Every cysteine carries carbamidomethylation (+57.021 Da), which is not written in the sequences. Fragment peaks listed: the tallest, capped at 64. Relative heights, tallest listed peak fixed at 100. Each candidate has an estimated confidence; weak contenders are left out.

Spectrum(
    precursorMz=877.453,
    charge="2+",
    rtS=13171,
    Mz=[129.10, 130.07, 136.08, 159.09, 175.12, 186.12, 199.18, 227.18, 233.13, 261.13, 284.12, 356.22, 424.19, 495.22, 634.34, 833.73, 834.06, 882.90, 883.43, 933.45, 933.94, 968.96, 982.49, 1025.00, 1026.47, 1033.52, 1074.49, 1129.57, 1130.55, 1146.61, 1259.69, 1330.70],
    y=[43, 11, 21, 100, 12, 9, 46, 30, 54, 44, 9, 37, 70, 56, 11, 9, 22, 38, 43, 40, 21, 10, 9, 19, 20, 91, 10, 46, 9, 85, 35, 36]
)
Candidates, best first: {"M[Oxidation]LYAIIASDVANSLEK": "strong, 90%"}
Modifications: oxidation on M1
Chemical formula: C77H128N18O26S
Calculated monoisotopic mass: 1752.8968 Da
Cleavages seen: 5 of 15
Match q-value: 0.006
Protein match: Enzyme (yciI, Q88EG3)
Neutral mass: 1752.891 Da
Order not shown by the fragments: M1-L2, A7-K16
Assignments: 129.10 [y1-H2O], 136.08 [imm. Y], 199.18 [internal II-CO], 227.18 [internal II], 233.13 [a2], 261.13 [b2], 424.19 [b3], 495.22 [b4], 1033.52 [y10], 1129.57 [y11-NH3], 1146.61 [y11], 1259.69 [y12], 1330.70 [y13]

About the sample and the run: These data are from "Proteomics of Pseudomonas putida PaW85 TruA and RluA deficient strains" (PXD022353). The material is from Pseudomonas putida KT2440. Sample conditions: strain: PaW85 (KT2440 isogenic); material: whole cells; genotype: wild type; medium: M9 glucose + casamino acids; time: mid-log phase. Digest: trypsin. Data were collected on LTQ Orbitrap XL.